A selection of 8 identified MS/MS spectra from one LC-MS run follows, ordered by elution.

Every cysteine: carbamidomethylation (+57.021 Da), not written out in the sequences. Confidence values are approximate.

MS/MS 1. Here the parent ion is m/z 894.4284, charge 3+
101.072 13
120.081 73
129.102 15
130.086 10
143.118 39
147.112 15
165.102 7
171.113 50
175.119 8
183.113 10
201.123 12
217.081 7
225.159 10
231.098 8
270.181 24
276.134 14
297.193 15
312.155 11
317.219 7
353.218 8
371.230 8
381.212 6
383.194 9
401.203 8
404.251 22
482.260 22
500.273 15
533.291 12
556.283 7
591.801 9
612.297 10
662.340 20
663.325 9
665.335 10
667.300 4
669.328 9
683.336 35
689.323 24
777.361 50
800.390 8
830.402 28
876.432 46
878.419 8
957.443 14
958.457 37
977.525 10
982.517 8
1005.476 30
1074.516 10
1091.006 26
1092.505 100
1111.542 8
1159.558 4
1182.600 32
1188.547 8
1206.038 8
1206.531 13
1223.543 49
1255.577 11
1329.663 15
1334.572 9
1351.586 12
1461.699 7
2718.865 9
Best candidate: AVVTEPAKGEEAFQMSEVDEESGLK isolated at M+1, probable
Assigned peaks: 101.072 is imm(Q); 120.081 is imm(F); 129.102 is y1-H2O; 130.086 is y1-NH3; 143.118 is a2; 147.112 is y1; 171.113 is b2; 183.113 is internal-VT-H2O; 201.123 is internal-VT; 217.081 is internal-SE; 231.098 is internal-TE; 270.181 is b3; 276.134 is internal-FQ; 297.193 is internal-PAK; 317.219 is y3; 353.218 is b4-H2O; 371.230 is b4; 404.251 is y4; 482.260 is b5-H2O; 500.273 is b5; 533.291 is y5; 556.283 is b11++; 591.801 is b12++; 612.297 is internal-PAKGEE; 662.340 is y6; 665.335 is b13++; 667.300 is y12-H2O++; 777.361 is y7; 876.432 is y8; 982.517 is b10; 1005.476 is y9; 1091.006 is y20++; 1092.505 is y10; 1111.542 is b11; 1182.600 is b12; 1206.038 is y22++; 1206.531 is y11-NH3; 1223.543 is y11; 1255.577 is y23++; 1329.663 is b13; 1334.572 is y12-NH3; 1351.586 is y12

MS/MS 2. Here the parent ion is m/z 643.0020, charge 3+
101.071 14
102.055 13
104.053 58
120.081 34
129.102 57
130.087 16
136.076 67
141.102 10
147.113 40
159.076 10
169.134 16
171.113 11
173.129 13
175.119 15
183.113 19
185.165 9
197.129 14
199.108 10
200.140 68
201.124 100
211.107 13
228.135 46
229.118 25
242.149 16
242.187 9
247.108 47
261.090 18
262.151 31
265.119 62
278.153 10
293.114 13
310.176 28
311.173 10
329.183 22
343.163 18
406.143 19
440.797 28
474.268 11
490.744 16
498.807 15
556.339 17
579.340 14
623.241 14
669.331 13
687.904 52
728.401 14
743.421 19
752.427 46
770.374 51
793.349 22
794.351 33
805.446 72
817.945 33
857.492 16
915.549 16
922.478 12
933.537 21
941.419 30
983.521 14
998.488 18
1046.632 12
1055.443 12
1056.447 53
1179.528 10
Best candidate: EYMESLQLKPGEVIYK, secure
Assigned peaks: 101.071 is imm(Q); 102.055 is a1; 104.053 is imm(M); 129.102 is y1-H2O; 130.087 is y1-NH3; 136.076 is imm(Y); 147.113 is y1; 265.119 is a2; 293.114 is b2; 310.176 is y2; 311.173 is internal-SLQ-H2O; 329.183 is internal-SLQ; 406.143 is b3-H2O; 687.904 is y12++; 743.421 is y13-H2O++; 752.427 is y13++; 805.446 is y7; 817.945 is y14++; 933.537 is y8; 1046.632 is y9

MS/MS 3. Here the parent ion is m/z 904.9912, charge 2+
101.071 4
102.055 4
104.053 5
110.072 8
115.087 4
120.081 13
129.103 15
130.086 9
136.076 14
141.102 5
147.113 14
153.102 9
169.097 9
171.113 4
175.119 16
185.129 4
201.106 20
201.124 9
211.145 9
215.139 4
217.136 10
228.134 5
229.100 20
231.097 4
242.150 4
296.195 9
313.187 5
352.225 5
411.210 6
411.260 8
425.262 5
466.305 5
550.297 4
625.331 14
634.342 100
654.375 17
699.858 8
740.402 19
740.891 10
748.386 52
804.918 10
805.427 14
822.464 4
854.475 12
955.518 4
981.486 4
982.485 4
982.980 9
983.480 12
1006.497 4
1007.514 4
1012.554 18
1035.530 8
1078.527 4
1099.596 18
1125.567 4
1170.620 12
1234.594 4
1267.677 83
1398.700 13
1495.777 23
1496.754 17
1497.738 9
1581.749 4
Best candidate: LSLPMPASGTSLSAAIHR, secure
Assigned peaks: 104.053 is imm(M); 110.072 is imm(H); 141.102 is internal-PA-CO; 169.097 is internal-PA; 175.119 is y1; 185.129 is internal-AI; 201.106 is internal-PM-CO; 201.124 is b2; 211.145 is internal-LP; 229.100 is internal-PM; 296.195 is b3-H2O; 411.260 is b4; 425.262 is y3; 550.297 is y11++; 625.331 is y13-H2O++; 634.342 is y13++; 654.375 is y6; 699.858 is y14++; 748.386 is y15++; 854.475 is y8; 1012.554 is y10; 1099.596 is y11; 1170.620 is y12; 1267.677 is y13; 1398.700 is y14; 1495.777 is y15

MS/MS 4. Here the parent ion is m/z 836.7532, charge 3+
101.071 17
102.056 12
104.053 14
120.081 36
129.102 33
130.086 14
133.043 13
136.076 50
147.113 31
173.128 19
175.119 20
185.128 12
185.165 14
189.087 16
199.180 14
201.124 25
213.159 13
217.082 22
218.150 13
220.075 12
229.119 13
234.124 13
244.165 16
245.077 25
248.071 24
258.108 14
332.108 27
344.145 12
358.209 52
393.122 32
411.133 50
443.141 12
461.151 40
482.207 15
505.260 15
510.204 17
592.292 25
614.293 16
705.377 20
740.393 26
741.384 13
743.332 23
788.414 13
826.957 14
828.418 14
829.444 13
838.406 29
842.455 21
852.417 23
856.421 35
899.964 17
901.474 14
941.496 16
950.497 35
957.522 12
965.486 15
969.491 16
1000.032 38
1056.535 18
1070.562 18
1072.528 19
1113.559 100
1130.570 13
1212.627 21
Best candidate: CSYVVTN[Deamidated]GLGINVFKDPVADPNK, probable
Assigned peaks: 120.081 is imm(F); 129.102 is y1-H2O; 130.086 is y1-NH3; 133.043 is a1; 136.076 is imm(Y); 147.113 is y1; 173.128 is internal-VT-CO; 189.087 is internal-TN[Deamidated]-CO; 201.124 is internal-VT; 217.082 is internal-TN[Deamidated]; 220.075 is a2; 248.071 is b2; 358.209 is y3; 393.122 is b3-H2O; 411.133 is b3; 482.207 is a4; 510.204 is b4; 740.393 is y7; 838.406 is y8-NH3; 842.455 is y16++; 899.964 is y17++; 941.496 is y18-H2O++; 950.497 is y18++; 1000.032 is y19++; 1113.559 is y10-NH3; 1212.627 is y11-NH3

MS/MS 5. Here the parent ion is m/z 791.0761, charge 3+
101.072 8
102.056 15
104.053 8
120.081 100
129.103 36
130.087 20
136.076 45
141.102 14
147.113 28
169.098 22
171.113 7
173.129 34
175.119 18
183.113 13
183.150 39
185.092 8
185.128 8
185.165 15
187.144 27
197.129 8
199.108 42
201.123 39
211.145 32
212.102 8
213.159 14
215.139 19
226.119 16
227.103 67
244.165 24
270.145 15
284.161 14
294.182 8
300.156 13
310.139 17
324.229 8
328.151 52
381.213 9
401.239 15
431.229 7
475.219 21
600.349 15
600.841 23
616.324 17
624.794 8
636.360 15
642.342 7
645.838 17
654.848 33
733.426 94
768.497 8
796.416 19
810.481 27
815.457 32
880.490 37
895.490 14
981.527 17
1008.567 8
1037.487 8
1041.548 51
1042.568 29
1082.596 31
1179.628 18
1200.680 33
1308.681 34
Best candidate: VTTFVSEDALPETTFPALASFK, probable
Assigned peaks: 102.056 is imm(E); 120.081 is imm(F); 129.103 is y1-H2O; 130.087 is y1-NH3; 147.113 is y1; 173.129 is a2; 183.113 is b2-H2O; 201.123 is b2; 284.161 is b3-H2O; 294.182 is y2; 300.156 is internal-DAL; 310.139 is internal-PET-H2O; 328.151 is internal-PET; 381.213 is y3; 431.229 is b4-H2O; 636.360 is y6; 645.838 is y12-H2O++; 654.848 is y12++; 733.426 is y7; 880.490 is y8; 981.527 is y9; 1082.596 is y10; 1308.681 is y12

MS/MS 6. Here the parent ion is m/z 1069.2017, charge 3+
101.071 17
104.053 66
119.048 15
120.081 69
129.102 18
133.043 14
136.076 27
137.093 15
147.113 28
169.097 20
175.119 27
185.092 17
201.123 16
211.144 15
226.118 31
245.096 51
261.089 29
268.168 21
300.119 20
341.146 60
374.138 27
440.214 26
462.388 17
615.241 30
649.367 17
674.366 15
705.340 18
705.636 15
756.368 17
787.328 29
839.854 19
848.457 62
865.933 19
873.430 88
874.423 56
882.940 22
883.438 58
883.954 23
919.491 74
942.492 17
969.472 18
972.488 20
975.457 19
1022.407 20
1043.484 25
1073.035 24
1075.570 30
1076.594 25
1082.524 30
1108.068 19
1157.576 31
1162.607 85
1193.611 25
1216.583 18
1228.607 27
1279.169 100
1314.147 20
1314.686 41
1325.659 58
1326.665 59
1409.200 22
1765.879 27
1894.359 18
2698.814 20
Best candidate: DSVGAASVNLEPSDVPQDVYSGVAAQVEVFR, probable
Assigned peaks: 101.071 is imm(Q); 120.081 is imm(F); 136.076 is imm(Y); 175.119 is y1; 300.119 is internal-PSD; 341.146 is b4-H2O; 649.367 is y5; 848.457 is y7; 874.423 is y16-NH3++; 882.940 is y16++; 919.491 is y8; 1043.484 is b11; 1073.035 is y20-H2O++; 1075.570 is y10; 1162.607 is y11; 1325.659 is y12; 1326.665 is y12 isotope

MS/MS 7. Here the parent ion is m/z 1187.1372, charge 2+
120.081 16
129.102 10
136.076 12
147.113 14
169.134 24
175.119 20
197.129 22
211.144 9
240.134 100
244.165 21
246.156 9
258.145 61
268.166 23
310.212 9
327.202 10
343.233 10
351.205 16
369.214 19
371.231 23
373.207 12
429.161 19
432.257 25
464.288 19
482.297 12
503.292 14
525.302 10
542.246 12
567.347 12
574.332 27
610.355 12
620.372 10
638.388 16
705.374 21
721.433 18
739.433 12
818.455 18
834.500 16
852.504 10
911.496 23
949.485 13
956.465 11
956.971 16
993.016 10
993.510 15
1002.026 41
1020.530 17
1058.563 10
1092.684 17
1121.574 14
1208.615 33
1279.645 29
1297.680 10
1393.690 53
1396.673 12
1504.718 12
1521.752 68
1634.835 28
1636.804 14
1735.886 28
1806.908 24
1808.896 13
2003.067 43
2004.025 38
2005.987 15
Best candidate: GTVLPVATIQNASTAMLMAASVAR, secure
Assigned peaks: 169.134 is internal-PV-CO; 175.119 is y1; 197.129 is internal-PV; 211.144 is internal-LP; 240.134 is b3-H2O; 246.156 is y2; 258.145 is b3; 268.166 is internal-PVA; 310.212 is internal-VLP; 343.233 is a4; 369.214 is internal-PVAT; 371.231 is b4; 432.257 is y4; 482.297 is internal-PVATI; 503.292 is y5; 567.347 is b6; 574.332 is y6; 610.355 is internal-PVATIQ; 620.372 is b7-H2O; 638.388 is b7; 705.374 is y7; 721.433 is b8-H2O; 739.433 is b8; 818.455 is y8; 834.500 is b9-H2O; 852.504 is b9; 949.485 is y9; 993.016 is y20-H2O++; 993.510 is y20-NH3++; 1002.026 is y20++; 1020.530 is y10; 1058.563 is y21++; 1121.574 is y11; 1208.615 is y12; 1279.645 is y13; 1393.690 is y14; 1504.718 is y15-NH3; 1521.752 is y15; 1634.835 is y16; 1735.886 is y17; 1806.908 is y18; 2003.067 is y20

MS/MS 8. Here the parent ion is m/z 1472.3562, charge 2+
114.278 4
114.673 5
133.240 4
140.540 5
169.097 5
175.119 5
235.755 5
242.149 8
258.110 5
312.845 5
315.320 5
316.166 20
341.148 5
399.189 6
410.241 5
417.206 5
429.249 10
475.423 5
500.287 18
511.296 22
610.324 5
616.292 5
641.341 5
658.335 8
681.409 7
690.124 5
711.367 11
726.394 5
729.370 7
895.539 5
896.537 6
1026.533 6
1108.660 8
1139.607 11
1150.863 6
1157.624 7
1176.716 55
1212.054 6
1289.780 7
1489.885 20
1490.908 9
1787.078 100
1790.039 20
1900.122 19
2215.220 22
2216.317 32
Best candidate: LQETSVAPFALPTVSLLPAITLGLPAPAR, probable
Assigned peaks: 169.097 is internal-AP; 175.119 is y1; 242.149 is b2; 258.110 is internal-QE; 316.166 is internal-APF; 429.249 is internal-PFAL; 511.296 is y5; 658.335 is b6; 681.409 is y7; 711.367 is b7-H2O; 729.370 is b7; 895.539 is y9; 1026.533 is b10-H2O; 1139.607 is b11-H2O; 1157.624 is b11; 1176.716 is y12; 1289.780 is y13; 1489.885 is y15; 1787.078 is y18

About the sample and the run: The sample was obtained from Homo sapiens. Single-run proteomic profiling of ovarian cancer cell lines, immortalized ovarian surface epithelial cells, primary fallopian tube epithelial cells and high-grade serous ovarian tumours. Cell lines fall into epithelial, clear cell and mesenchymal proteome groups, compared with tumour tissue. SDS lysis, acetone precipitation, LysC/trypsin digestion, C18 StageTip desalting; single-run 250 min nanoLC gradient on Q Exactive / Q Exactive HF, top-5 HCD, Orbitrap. Conditions of this sample: material: cell line; strain: SKOV3IP1. The digest was prepared with trypsin. Fragmentation type: HCD.